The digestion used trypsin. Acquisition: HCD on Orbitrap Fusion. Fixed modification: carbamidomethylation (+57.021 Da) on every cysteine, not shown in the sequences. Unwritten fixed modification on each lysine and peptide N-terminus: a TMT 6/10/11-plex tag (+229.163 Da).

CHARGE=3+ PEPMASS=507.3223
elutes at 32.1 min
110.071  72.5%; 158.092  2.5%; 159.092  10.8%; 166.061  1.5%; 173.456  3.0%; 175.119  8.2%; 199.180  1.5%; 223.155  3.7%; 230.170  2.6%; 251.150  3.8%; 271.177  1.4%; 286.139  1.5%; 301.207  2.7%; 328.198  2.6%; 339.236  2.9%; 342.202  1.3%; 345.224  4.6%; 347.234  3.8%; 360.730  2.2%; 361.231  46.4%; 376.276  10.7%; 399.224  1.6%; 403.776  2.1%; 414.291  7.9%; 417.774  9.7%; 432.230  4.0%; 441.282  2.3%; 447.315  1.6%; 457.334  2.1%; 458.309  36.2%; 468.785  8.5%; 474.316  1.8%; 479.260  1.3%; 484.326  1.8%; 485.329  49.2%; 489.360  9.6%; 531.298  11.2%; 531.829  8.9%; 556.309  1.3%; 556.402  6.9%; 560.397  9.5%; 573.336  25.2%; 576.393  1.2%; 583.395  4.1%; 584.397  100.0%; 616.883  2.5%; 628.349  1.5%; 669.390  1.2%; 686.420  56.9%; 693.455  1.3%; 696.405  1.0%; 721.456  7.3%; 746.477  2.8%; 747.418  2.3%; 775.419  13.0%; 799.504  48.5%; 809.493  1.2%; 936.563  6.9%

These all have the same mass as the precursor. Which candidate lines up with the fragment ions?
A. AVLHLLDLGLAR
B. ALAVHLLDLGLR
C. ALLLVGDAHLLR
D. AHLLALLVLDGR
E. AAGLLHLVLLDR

Answer B: ALAVHLLDLGLR.

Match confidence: almost certain, 99%
Peak identities:
- imm(H), 110.071
- y1-NH3, 158.092
- y1, 175.119
- int(HL-CO), 223.155
- intact tag, 230.170
- int(HL), 251.150
- y2-NH3, 271.177
- int(DLG), 286.139
- b1, 301.207
- y3-NH3, 328.198
- int(LLD), 342.202
- y3, 345.224
- b5++, 361.231
- int(LDLG), 399.224
- b2, 414.291
- b6++, 417.774
- y4-NH3, 441.282
- a3, 457.334
- y4, 458.309
- y8++, 468.785
- b7++, 474.316
- int(HLLD), 479.260
- b3, 485.329
- b8++, 531.829
- y5-NH3, 556.309
- a4, 556.402
- y5, 573.336
- b4, 584.397
- b10++, 616.883
- y6-NH3, 669.390
- y6, 686.420
- b5, 721.456
- y7, 799.504
- y8, 936.563
Likely co-fragmented peptide: SDVPFWAIK (3+), giving y1 376.276, b2 432.230, y2 489.360, b3 531.298, y3 560.397, b4 628.349, y4 746.477, b5 775.419